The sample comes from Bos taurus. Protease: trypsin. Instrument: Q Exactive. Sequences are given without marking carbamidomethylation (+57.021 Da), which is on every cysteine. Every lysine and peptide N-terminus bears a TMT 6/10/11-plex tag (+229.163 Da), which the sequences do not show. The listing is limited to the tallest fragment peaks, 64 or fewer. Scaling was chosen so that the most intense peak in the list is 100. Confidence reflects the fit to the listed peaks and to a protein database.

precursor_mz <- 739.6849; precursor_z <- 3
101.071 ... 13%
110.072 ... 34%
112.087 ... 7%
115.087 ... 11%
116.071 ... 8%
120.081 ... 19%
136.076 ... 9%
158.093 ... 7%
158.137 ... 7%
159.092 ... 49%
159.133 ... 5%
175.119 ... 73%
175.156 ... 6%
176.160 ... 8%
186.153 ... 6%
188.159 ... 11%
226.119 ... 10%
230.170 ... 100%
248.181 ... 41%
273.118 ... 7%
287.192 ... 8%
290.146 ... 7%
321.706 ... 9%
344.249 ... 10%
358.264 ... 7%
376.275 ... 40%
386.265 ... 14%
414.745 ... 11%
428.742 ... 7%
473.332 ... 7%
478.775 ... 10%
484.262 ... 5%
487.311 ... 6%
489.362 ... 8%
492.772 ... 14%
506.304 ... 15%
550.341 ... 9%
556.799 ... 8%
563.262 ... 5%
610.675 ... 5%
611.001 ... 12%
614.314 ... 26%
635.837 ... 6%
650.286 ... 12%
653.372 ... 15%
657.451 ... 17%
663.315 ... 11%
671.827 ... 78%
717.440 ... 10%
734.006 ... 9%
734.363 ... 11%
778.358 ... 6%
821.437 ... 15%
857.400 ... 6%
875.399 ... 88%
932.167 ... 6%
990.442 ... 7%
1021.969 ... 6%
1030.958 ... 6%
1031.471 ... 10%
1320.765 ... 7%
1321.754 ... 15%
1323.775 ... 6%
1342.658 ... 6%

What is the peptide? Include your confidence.
1. RHFWQQDDPQSSWDR (confident)

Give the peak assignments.
101.07 Imm-Q, 110.07 Imm-H, 112.09 Imm-R-NH3, 120.08 Imm-F, 158.09 y1-NH3, 159.09 Imm-W, 175.12 y1, 226.12 int PQ, 230.17 whole tag, 273.12 y2-NH3, 290.15 y2, 428.74 b4^2, 484.26 b5-NH3^2, 492.77 b5^2, 506.30 b2-NH3, 556.80 b6^2, 563.26 y4, 614.31 b7^2, 650.29 y5, 653.37 b3-NH3, 663.32 b8-NH3^2, 671.83 b8^2, 734.01 parent-NH3^3, 875.40 y7, 1021.97 b14^2, 1342.66 b8

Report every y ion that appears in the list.
y1, y2, y4, y5 and y7.

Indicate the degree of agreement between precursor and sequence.
Computed m/z 739.6856, giving -1.0 ppm error.

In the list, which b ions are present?
b4, b5, b6, b7, b8 and b14.

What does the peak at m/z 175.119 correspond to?
Ion: y1. m/z: 175.119. Corresponds to the last residue (R), charge 1+.